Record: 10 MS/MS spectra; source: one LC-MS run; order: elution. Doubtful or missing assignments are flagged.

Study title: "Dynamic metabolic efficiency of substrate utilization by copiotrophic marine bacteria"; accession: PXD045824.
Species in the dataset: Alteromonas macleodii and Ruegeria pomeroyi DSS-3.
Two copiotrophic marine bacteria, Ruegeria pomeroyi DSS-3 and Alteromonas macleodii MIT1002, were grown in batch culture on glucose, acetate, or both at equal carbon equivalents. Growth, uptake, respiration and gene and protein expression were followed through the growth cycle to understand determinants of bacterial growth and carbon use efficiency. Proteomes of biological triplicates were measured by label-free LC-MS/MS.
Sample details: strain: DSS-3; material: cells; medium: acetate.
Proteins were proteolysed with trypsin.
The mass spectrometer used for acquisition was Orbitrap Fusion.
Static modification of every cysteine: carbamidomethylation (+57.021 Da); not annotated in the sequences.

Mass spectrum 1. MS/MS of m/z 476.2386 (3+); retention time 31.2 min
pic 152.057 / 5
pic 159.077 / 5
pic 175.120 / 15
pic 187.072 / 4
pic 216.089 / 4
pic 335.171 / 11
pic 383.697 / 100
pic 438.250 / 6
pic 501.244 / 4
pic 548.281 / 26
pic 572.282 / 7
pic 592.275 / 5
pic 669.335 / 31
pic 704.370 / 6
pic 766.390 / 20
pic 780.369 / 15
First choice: RTYQSSGVSSAQR (prob. 90%)
PTMs: none
From protein: Peptidoglycan binding-like domain-containing protein (SPO2746, Q5LPV3)
Annotated peaks: 175.120 is y1; 548.281 is y5; 704.370 is y7; 780.369 is b7

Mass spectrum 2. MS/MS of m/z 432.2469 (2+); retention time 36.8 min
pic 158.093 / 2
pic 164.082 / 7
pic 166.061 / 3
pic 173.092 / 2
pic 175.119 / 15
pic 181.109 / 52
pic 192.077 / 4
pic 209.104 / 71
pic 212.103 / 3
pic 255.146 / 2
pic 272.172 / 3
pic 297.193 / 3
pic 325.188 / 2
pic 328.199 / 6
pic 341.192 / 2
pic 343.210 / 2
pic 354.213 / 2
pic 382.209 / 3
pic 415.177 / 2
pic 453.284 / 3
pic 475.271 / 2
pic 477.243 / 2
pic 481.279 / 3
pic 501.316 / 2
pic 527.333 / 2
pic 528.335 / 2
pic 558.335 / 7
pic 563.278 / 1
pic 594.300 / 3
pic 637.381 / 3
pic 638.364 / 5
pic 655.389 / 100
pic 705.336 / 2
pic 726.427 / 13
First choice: unknown

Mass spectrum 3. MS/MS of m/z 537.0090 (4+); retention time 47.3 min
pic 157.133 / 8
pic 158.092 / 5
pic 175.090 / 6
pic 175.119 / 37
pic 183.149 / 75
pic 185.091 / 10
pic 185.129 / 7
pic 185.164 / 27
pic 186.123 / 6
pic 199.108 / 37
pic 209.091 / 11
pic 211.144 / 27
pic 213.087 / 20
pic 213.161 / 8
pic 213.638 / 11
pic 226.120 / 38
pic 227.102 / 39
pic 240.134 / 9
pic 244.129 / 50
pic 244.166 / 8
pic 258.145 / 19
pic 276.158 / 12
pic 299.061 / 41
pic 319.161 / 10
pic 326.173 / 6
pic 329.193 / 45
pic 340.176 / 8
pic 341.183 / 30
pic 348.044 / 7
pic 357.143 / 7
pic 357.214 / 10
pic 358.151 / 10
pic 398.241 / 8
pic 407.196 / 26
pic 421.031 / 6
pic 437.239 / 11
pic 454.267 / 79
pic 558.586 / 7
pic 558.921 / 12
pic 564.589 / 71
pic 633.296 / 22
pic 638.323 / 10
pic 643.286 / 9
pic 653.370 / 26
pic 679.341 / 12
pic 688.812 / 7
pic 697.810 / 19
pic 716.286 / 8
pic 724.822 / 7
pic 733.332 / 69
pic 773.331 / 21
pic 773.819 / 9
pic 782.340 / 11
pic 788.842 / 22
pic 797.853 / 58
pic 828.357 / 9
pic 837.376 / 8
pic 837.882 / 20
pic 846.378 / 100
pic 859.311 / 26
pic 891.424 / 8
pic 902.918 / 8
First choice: no reliable match

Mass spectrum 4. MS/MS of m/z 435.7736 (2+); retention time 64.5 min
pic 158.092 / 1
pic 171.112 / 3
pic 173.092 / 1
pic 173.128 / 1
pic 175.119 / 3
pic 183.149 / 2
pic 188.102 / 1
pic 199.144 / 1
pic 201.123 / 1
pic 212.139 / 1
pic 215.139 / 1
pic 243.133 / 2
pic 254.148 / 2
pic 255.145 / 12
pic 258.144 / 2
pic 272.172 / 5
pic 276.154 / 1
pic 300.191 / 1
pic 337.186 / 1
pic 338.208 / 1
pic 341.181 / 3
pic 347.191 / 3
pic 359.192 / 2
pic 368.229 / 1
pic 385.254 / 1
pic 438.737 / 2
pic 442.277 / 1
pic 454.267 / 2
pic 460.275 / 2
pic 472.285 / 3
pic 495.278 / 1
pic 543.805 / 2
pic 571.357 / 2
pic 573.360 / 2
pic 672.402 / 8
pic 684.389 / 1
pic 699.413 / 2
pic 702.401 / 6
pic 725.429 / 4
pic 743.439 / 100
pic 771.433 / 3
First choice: unassigned

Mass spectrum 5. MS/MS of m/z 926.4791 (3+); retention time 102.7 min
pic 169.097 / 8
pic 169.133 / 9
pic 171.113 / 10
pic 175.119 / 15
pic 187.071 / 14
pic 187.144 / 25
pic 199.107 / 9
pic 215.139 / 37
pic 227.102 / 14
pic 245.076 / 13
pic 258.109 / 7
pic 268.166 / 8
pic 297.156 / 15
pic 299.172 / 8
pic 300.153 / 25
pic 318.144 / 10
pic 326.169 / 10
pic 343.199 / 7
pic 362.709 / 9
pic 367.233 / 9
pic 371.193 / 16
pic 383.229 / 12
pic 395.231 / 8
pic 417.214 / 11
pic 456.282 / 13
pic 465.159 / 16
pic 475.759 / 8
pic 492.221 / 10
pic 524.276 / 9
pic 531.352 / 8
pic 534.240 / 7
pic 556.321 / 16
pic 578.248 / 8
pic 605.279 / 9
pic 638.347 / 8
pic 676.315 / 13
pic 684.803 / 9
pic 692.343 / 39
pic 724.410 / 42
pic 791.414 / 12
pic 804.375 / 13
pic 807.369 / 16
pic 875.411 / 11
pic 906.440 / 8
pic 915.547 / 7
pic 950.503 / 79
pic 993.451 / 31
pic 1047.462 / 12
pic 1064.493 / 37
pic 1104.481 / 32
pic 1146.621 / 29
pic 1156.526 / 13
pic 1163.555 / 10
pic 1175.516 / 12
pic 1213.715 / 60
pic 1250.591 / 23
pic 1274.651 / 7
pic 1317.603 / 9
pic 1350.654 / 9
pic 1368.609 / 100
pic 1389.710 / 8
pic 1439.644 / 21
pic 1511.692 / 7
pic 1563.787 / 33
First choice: no reliable match
Several fragments fit a peptide of similar m/z: SFTVQSAGSPAQLIDQPVPEPAPGQVR [z=3] - 175.119 is y1; 556.321 is y5; 724.410 is y7; 950.503 is y9; 1146.621 is y11; 1389.710 is y13

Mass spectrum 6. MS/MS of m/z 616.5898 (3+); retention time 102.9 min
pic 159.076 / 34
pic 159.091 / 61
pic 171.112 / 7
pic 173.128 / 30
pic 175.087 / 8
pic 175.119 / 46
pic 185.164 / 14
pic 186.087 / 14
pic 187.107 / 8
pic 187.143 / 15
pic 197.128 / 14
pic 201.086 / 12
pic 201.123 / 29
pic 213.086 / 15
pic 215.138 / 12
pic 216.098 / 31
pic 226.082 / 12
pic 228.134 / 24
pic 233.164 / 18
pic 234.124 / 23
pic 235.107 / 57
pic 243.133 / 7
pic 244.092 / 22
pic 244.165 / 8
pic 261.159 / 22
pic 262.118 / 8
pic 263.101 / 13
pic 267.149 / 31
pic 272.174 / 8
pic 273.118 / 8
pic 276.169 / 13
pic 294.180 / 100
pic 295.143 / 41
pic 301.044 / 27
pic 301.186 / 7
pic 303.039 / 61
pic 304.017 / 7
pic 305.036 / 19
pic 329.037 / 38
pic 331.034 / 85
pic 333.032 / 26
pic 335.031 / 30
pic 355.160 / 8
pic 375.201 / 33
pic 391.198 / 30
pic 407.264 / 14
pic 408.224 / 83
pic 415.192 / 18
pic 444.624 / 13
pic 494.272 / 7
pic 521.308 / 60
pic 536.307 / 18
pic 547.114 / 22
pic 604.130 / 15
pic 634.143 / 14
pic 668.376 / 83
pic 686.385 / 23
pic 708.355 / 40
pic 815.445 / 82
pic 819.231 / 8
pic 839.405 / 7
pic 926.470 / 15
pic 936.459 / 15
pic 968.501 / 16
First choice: no confident match

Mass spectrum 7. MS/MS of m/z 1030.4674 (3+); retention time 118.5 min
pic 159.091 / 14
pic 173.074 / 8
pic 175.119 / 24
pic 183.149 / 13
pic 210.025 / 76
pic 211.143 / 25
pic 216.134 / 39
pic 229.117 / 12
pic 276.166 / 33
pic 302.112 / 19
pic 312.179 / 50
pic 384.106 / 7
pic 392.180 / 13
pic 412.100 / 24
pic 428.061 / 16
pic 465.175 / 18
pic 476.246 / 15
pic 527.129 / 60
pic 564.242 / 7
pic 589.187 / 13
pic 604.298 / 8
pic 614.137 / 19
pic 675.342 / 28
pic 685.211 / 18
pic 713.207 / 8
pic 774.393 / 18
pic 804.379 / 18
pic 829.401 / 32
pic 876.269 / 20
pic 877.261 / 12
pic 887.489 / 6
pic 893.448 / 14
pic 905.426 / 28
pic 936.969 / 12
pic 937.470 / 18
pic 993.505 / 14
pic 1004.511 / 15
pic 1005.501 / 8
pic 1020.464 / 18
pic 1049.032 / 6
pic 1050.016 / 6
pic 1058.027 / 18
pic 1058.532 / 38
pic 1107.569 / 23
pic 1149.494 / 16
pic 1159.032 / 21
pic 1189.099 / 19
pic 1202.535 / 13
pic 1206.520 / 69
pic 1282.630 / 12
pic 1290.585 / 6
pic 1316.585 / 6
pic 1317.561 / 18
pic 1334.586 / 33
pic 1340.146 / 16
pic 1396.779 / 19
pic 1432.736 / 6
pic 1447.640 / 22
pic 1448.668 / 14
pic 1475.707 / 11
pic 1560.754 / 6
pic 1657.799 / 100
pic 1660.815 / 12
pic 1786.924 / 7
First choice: none found

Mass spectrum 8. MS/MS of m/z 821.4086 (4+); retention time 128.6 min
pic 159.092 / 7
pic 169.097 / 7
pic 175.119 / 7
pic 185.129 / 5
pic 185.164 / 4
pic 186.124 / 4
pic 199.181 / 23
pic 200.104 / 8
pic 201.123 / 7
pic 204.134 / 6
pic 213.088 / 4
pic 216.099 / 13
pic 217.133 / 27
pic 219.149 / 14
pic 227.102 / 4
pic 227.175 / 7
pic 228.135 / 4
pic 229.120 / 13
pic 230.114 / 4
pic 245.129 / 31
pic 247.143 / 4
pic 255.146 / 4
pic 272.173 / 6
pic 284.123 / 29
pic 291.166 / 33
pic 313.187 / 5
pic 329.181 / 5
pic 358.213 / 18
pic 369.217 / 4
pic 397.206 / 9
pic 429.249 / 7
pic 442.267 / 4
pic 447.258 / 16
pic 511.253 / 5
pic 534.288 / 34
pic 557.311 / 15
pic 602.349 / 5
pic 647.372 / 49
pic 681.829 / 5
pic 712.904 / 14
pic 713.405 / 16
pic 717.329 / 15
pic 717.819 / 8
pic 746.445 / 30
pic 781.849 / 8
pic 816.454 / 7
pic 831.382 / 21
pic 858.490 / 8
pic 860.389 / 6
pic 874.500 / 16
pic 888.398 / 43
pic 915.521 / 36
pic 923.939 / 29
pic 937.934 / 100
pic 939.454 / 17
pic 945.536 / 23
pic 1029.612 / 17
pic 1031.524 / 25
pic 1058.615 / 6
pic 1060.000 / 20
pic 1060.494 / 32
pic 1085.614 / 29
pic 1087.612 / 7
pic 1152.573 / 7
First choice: unassigned

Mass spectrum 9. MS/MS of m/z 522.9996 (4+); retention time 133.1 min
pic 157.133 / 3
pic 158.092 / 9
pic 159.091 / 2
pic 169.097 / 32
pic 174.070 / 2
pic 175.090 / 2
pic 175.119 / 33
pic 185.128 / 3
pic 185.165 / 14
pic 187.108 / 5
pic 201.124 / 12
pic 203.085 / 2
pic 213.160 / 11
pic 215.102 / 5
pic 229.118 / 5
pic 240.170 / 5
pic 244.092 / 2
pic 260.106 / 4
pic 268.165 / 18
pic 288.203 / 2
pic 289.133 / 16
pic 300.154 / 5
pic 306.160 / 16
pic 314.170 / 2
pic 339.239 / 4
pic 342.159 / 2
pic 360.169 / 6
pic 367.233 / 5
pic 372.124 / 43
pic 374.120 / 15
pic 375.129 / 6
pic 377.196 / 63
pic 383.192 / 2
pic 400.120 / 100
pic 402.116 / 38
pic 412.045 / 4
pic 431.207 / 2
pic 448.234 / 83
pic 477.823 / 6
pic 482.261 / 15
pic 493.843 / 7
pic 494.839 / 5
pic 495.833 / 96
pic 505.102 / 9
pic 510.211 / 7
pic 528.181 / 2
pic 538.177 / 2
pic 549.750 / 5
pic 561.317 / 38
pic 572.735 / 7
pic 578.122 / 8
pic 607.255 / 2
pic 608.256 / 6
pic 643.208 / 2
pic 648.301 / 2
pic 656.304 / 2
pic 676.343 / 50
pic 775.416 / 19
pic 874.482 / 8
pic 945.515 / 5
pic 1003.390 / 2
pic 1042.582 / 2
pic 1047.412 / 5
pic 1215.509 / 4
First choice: not identified

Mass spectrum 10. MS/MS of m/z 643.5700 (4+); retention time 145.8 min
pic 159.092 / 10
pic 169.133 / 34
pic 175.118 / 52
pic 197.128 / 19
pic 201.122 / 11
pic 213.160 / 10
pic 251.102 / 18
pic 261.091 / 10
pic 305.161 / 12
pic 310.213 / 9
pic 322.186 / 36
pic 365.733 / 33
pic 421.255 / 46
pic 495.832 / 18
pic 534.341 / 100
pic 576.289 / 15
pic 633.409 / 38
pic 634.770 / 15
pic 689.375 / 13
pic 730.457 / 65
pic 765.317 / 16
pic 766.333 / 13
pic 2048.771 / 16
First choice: unknown